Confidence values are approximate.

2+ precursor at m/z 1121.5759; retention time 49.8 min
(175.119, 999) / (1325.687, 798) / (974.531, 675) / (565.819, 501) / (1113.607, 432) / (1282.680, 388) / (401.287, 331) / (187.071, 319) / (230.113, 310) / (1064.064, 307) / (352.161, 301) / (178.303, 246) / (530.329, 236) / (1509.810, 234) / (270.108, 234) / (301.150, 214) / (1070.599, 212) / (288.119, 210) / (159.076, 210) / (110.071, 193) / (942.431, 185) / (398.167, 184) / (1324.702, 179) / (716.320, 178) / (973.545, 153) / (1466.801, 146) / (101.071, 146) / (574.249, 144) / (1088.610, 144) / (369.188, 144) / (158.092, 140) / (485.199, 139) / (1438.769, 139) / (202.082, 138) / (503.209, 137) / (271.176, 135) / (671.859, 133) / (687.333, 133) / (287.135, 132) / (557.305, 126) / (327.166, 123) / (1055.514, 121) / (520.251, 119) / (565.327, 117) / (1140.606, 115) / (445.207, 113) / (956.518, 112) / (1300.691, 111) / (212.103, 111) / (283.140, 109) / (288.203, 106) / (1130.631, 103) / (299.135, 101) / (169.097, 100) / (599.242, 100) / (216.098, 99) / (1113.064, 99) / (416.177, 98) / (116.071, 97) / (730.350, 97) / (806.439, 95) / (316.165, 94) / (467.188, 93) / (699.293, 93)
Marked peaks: 175.119 -> y1, 288.203 -> y2, 401.287 -> y3, 530.329 -> y4, 806.439 -> y6, 974.531 -> y8, 1130.631 -> y9, 671.859 -> y11^2, 1064.064 -> y19^2, 187.071 -> b2, 288.119 -> b3, 416.177 -> b4, 503.209 -> b5, 716.320 -> b7, 158.092 -> y1-NH3, 271.176 -> y2-NH3, 956.518 -> y8-H2O, 1113.607 -> y9-NH3, 1324.702 -> y11-H2O, 1325.687 -> y11-NH3, 1438.769 -> y12-NH3, 1509.810 -> y13-NH3, 270.108 -> b3-H2O, 398.167 -> b4-H2O, 485.199 -> b5-H2O, 599.242 -> b6-H2O, 699.293 -> b7-NH3, 159.076 -> a2, 1113.064 -> prec-NH3^2, 169.097 -> PA internal, 202.082 -> SN internal, 212.103 -> TQ-H2O internal, 216.098 -> QS internal, 230.113 -> TQ internal, 283.140 -> ATQ-H2O internal, 301.150 -> ATQ internal, 316.165 -> PAF internal, 369.188 -> PDR internal, 445.207 -> PAFQ(deam) internal, 574.249 -> PAFQ(deam)E internal, 687.333 -> PAFQ(deam)EL internal, 101.071 -> immonium Q
Putative peptide: DATQSNVAIPDRPAFQ(deam)ELIR, 0.98
Chemical formula: C97H156N28O33
Calculated mass: 2241.1390 Da
Share of listed intensity explained: 70%
Cleavages seen: 14 of 19
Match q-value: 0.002
Precursor neutral mass: 2241.137 Da

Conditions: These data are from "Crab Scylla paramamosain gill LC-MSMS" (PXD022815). The sample comes from Scylla paramamosain. Enzyme: trypsin. The peptide ions were fragmented by HCD; the mass spectrometer was Orbitrap Fusion Lumos.